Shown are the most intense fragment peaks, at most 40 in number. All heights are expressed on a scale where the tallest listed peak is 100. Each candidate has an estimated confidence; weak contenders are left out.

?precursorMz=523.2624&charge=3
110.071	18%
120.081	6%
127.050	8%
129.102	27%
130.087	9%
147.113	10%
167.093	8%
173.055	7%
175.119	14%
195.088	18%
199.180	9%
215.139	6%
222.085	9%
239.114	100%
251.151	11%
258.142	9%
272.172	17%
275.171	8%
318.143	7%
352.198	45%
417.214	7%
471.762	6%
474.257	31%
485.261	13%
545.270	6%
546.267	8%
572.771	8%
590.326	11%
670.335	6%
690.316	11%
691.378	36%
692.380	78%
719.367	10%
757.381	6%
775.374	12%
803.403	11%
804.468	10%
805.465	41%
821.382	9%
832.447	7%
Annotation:
H immonium 110.071
y1 175.119
y9^2 485.261
y11^2 590.326
y7 719.367
b2 173.055
y8 832.447
Rank 1: GDDTPLHLAAAHGHR [90%]
Chemical formula: C66H102N24O21; Precursor mass error: +0.1 ppm; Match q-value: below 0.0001; Source protein: Protein kinase domain-containing protein (100116422, A0A7M7G9Q6); Position in protein: 66-80; Observed mass: 1566.765 Da

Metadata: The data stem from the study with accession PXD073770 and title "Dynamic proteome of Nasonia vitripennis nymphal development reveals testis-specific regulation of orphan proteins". The sample under study is from Nasonia vitripennis. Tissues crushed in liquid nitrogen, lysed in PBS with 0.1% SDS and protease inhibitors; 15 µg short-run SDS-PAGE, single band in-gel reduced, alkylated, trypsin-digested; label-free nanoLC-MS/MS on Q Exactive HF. Digested with trypsin. Acquisition instrument: Q Exactive HF.